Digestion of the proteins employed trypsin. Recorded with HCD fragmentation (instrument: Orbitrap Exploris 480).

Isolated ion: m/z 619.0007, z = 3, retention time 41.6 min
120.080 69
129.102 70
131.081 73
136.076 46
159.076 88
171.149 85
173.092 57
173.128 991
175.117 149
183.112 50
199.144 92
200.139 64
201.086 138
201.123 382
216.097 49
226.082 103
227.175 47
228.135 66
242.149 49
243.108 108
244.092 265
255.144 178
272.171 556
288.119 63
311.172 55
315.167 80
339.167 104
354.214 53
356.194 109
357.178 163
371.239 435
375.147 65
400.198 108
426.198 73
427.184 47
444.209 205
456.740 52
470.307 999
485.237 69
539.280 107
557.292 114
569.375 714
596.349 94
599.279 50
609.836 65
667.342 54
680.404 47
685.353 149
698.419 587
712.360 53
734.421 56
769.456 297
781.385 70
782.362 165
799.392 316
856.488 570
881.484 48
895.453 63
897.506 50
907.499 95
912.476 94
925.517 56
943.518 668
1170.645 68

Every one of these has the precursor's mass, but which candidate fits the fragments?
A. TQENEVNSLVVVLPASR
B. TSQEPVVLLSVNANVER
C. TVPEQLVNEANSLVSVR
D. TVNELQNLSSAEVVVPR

D, which is TVNELQNLSSAEVVVPR. The matched b and y ions number 3 for A, 1 for B, 3 for C and 17 for D.

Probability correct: 99%
Annotated peaks: 131.081 (int(SA-CO)), 159.076 (int(SA)), 171.149 (int(VV-CO)), 173.092 (int(AE-CO)), 173.128 (a2), 175.117 (y1), 183.112 (b2-H2O), 199.144 (int(VV)), 200.139 (int(NL-CO)), 201.086 (int(AE)), 201.123 (b2), 216.097 (int(NE-CO)), 226.082 (int(NE-H2O)), 228.135 (int(NL)), 242.149 (int(LQ)), 243.108 (int(QN)), 244.092 (int(NE)), 255.144 (y2-NH3), 272.171 (y2), 288.119 (int(SAE)), 315.167 (b3), 339.167 (int(NEL-H2O)), 354.214 (y3-NH3), 356.194 (int(LQN)), 357.178 (int(NEL)), 371.239 (y3), 375.147 (int(SSAE)), 426.198 (b4-H2O), 427.184 (b4-NH3), 444.209 (b4), 470.307 (y4), 485.237 (int(NELQ)), 539.280 (b5-H2O), 557.292 (b5), 569.375 (y5), 667.342 (b6-H2O), 680.404 (y6-H2O), 685.353 (b6), 698.419 (y6), 769.456 (y7), 781.385 (b7-H2O), 782.362 (b7-NH3), 799.392 (b7), 856.488 (y8), 895.453 (b8-NH3), 912.476 (b8), 943.518 (y9), 1170.645 (y11)